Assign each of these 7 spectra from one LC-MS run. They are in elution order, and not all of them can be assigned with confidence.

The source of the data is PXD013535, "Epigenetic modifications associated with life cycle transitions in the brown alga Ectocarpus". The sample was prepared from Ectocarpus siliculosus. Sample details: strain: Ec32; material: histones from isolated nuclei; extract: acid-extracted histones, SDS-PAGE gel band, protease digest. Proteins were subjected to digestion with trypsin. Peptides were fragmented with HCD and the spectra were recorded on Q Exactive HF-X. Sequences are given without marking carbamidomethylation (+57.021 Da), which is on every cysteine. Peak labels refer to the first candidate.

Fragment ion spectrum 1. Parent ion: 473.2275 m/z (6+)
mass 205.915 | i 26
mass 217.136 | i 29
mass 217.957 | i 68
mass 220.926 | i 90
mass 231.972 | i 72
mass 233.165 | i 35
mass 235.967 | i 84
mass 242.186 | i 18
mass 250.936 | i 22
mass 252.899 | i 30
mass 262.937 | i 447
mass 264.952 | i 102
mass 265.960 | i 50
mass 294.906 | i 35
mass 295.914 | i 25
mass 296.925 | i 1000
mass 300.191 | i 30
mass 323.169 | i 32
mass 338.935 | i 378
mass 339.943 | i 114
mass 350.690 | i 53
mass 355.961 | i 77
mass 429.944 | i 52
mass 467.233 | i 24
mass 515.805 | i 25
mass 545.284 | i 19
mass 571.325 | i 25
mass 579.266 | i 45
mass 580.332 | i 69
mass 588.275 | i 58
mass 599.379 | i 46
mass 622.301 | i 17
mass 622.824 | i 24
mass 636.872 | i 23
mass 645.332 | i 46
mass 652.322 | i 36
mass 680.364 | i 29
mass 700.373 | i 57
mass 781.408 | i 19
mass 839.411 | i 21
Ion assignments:
| m/z | ion |
|---|---|
| 645.332 | y6 |
| 323.169 | y6^2+ |
| 839.411 | y8 |
| 545.284 | y10^2+ |
Assignment: GVAM[+15.9949]NPVEHPFGGGNHQHIGHPSTANR
P(correct): 60%

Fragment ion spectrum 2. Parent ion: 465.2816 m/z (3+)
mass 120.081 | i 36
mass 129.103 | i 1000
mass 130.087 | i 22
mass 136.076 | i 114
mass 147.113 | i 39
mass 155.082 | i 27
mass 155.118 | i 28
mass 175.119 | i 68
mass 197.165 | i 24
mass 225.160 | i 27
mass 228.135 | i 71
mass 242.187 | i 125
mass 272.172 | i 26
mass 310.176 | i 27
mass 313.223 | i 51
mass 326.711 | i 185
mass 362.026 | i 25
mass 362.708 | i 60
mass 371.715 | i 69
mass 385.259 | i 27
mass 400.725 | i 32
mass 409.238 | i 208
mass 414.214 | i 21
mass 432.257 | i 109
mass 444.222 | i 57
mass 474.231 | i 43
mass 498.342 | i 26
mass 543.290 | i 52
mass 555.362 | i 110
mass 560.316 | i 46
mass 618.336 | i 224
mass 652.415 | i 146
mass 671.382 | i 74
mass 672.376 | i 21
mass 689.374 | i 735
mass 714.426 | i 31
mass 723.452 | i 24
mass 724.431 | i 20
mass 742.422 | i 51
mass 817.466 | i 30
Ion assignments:
| m/z | ion |
|---|---|
| 326.711 | y6^2+ |
| 652.415 | y6 |
| 555.362 | y5 |
| 671.382 | b6 |
| 371.715 | b7^2+ |
| 175.119 | y1 |
| 362.708 | b7-18^2+ |
| 444.222 | b4 |
| 543.290 | b5 |
| 742.422 | b7 |
| 714.426 | a7 |
| 385.259 | y3 |
| 272.172 | y2 |
| 498.342 | y4 |
| 723.452 | y7 |
Assignment: SRAEVKAPGIIPR
P(correct): 99%
Chemical formula: C61H108N20O17 | Share of listed intensity explained: 24% | Cleavages seen: 9 of 12 | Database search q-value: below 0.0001 | Protein match: ATP synthase subunit alpha (Esi_0026_0111, D8LJM3)

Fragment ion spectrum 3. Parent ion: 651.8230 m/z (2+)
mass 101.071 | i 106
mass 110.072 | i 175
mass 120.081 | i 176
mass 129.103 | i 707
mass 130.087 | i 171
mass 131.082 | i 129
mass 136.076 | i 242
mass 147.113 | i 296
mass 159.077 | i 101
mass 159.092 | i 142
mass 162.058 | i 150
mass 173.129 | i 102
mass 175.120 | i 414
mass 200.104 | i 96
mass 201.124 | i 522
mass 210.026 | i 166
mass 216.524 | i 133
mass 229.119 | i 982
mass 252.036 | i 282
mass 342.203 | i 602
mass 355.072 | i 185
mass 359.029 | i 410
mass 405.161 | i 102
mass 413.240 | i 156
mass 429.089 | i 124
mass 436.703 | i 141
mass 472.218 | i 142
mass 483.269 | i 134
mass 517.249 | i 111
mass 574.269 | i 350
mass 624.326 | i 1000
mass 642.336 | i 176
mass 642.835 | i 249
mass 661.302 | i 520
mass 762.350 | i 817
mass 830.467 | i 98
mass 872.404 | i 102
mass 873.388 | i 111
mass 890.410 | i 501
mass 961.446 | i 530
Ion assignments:
| m/z | ion |
|---|---|
| 229.119 | b2 |
| 762.350 | y10 |
| 342.203 | b3 |
| 961.446 | y12 |
| 201.124 | a2 |
| 661.302 | y9 |
| 890.410 | y11 |
| 175.120 | y1 |
| 574.269 | y8 |
| 413.240 | b4 |
| 472.218 | y12-18^2+ |
| 436.703 | y11-18^2+ |
| 873.388 | y11-17 |
| 517.249 | y7 |
| 101.071 | imm Q |
| 872.404 | y11-18 |
| 200.104 | int(AQ) |
Assignment: DLLAQTSGGGGGGGR
P(correct): 99%
Chemical formula: C51H87N19O21 | Share of listed intensity explained: 53% | Cleavages seen: 8 of 14 | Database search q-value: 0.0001 | Protein match: HUPF2 (Esi_0013_0208, D8LEF3)

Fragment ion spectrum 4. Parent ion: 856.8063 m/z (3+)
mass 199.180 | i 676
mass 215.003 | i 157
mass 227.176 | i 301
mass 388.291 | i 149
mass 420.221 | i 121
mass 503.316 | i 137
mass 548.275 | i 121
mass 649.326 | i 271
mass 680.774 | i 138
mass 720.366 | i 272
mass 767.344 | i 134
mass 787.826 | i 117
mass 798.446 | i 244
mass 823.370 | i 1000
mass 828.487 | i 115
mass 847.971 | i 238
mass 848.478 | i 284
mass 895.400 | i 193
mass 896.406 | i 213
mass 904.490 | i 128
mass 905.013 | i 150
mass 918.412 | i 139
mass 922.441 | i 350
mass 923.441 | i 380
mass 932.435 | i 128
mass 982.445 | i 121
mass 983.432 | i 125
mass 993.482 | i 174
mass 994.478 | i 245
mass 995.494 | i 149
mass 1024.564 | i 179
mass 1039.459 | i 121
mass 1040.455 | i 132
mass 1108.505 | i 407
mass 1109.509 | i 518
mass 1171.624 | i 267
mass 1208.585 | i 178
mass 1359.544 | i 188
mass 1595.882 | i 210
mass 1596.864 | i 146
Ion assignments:
| m/z | ion |
|---|---|
| 199.180 | a2 |
| 227.176 | b2 |
| 848.478 | y16^2+ isotope |
| 1171.624 | y22^2+ |
| 798.446 | y15^2+ |
| 847.971 | y16^2+ |
| 1595.882 | y15 |
| 1024.564 | b20-18^2+ |
| 388.291 | y3 |
| 503.316 | y4 |
Assignment: LIADGYQLVSGGTDNHLVLVDLKK
P(correct): 60%

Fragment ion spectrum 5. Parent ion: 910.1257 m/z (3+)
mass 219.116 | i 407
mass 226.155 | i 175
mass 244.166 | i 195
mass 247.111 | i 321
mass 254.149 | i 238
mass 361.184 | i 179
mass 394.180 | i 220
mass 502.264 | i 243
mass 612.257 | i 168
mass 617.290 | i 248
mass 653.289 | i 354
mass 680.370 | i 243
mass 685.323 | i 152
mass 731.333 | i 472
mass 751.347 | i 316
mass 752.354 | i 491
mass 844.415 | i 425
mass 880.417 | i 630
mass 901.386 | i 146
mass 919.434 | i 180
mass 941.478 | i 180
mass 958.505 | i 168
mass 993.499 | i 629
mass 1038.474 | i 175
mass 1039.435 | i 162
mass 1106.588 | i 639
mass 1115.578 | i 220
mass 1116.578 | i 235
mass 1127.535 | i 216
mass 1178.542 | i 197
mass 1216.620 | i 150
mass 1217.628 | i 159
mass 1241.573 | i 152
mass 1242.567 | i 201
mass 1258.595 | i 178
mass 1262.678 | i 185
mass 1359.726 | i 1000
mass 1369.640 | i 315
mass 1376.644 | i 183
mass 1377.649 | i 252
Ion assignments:
| m/z | ion |
|---|---|
| 1359.726 | y12 |
| 1106.588 | y9 |
| 880.417 | y7 |
| 993.499 | y8 |
| 752.354 | y6 |
| 653.289 | y5 |
| 1369.640 | b12 |
| 680.370 | y12^2+ |
| 254.149 | int(PGV) |
| 1127.535 | b10 |
| 1242.567 | b11 isotope |
| 1262.678 | y11 |
| 941.478 | b8 |
| 361.184 | y3 |
| 685.323 | b12^2+ |
| 1241.573 | b11 |
Assignment: KSQVFSTYADNQPGVLIQVYEGER
P(correct): 90%
Chemical formula: C121H186N32O40 | Share of listed intensity explained: 51% | Cleavages seen: 11 of 23 | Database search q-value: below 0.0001 | Protein match: Molecular chaperones HSP70/HSC70, HSP70 superfamily (HSP, D7FZN2)

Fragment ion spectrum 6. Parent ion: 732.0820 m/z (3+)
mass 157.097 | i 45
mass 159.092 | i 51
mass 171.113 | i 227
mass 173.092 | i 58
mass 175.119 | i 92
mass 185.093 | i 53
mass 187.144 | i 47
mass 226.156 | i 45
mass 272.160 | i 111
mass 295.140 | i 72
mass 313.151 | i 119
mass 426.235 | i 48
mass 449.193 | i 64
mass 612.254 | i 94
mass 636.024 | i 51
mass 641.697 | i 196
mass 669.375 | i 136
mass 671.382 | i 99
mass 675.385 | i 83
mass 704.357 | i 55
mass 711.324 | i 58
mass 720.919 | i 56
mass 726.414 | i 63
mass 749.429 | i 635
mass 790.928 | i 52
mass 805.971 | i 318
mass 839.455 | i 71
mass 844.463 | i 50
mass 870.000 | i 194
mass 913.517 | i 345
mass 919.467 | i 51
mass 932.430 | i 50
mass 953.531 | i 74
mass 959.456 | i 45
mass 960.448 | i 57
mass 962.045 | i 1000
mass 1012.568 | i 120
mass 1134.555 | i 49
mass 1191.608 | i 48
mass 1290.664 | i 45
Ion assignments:
| m/z | ion |
|---|---|
| 962.045 | y18^2+ |
| 749.429 | y14^2+ |
| 913.517 | y17^2+ |
| 805.971 | y15^2+ |
| 171.113 | b2 |
| 641.697 | y18^3+ |
| 870.000 | y16^2+ |
| 1012.568 | y19^2+ |
| 313.151 | int(PSQ) |
| 272.160 | b3 |
| 671.382 | y12^2+ |
| 175.119 | y1 |
| 675.385 | y19^3+ |
| 953.531 | y18-17^2+ |
| 295.140 | int(PSQ-18) |
| 720.919 | y13^2+ |
| 185.093 | int(PS) |
| 844.463 | y8 |
| 426.235 | int(PSQI) |
| 157.097 | int(GV) |
Assignment: GLTPSQIGVILRDSNGIAQVR
P(correct): 99%
Chemical formula: C94H164N30O30 | Share of listed intensity explained: 77% | Cleavages seen: 10 of 20 | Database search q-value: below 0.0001 | Protein match: Small ribosomal subunit protein uS15 N-terminal domain-containing protein (Esi_0133_0088, D7FJH0)

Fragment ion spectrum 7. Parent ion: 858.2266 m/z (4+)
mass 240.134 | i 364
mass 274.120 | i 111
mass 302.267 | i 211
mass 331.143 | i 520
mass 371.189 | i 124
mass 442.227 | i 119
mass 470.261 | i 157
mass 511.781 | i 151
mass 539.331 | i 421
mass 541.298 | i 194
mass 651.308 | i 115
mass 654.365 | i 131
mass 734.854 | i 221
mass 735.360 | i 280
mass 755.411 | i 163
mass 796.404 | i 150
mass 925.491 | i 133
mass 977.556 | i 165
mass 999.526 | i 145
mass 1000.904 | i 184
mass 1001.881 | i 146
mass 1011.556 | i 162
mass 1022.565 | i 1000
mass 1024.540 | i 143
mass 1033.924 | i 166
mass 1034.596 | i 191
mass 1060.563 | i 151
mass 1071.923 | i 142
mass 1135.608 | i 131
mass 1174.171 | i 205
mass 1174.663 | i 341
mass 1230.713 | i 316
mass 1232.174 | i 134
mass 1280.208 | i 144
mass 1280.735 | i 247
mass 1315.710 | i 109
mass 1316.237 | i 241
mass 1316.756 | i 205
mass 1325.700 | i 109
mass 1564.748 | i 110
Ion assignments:
| m/z | ion |
|---|---|
| 1022.565 | y10 |
| 331.143 | b3 |
| 539.331 | y5 |
| 1174.663 | y22^2+ isotope |
| 1230.713 | y23^2+ |
| 1174.171 | y22^2+ |
| 1000.904 | y29^3+ |
| 1033.924 | y30^3+ |
| 755.411 | y7 |
| 511.781 | y10^2+ |
| 1280.208 | y24^2+ |
| 654.365 | y6 |
Assignment: GCIVAADLAVLNLVVTKKGEQDIPGLTDAPVPR
P(correct): 90%
Chemical formula: C151H257N41O47S | Share of listed intensity explained: 44% | Cleavages seen: 9 of 32 | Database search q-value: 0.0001 | Protein match: 40S ribosomal protein S6 (Esi_0861_0003, D7G827)